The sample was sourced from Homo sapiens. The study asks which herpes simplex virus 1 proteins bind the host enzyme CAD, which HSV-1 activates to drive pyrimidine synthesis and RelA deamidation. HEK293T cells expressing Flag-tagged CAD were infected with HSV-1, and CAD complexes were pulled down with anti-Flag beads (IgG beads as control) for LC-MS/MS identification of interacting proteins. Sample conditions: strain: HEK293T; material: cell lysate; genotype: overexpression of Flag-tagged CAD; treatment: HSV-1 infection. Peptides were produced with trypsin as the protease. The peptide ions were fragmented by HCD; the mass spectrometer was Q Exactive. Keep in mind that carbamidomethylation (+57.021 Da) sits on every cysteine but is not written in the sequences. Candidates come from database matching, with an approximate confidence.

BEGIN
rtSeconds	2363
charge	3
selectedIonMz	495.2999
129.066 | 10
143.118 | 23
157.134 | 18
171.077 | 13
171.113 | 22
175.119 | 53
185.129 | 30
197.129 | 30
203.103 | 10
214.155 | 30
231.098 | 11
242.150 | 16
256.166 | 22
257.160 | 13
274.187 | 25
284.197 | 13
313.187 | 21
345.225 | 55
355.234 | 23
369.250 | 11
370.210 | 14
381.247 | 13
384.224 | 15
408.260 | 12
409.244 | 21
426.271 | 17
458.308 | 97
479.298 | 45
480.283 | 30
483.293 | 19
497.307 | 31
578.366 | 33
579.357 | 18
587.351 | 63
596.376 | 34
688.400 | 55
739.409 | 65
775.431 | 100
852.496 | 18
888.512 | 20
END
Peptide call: QIALAVLSTELAVR
Probability: 99%
PTMs: none
Molecular formula: C66H118N18O20
Calculated monoisotopic mass: 1482.8770 Da
Explained intensity: 82%
Bonds covered: 12 of 13
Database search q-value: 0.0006
From protein: Multifunctional protein CAD (CAD, P27708)
Residues: 875-888
Organism: Homo sapiens
Precursor neutral mass: 1482.878 Da
Residues the ladder does not order: Q1-I2
Peak identities: y1 +R 175.119 | y2 +V 274.187 | y3 +A 345.225 | y4 +L 458.308 | y5 +E 587.351 | y6 +T 688.400 | y7 +S 775.431 | y8 +L 888.512 | b2 +QI 242.150 | b3 +A 313.187 | b4 +L 426.271 | b5 +A 497.307 | b6 +V 596.376 | y2-NH3 257.160 | b4-H2O 408.260 | b4-NH3 409.244 | b5-H2O 479.298 | b5-NH3 480.283 | b6-H2O 578.366 | a2 214.155 | int AV-CO 143.118 | int IA-CO 157.134 | int AV 171.113 | int IA 185.129 | int TE-CO 203.103 | int TE 231.098 | int ALA 256.166 | int LAV 284.197 | int ALAV 355.234 | int IALA 369.250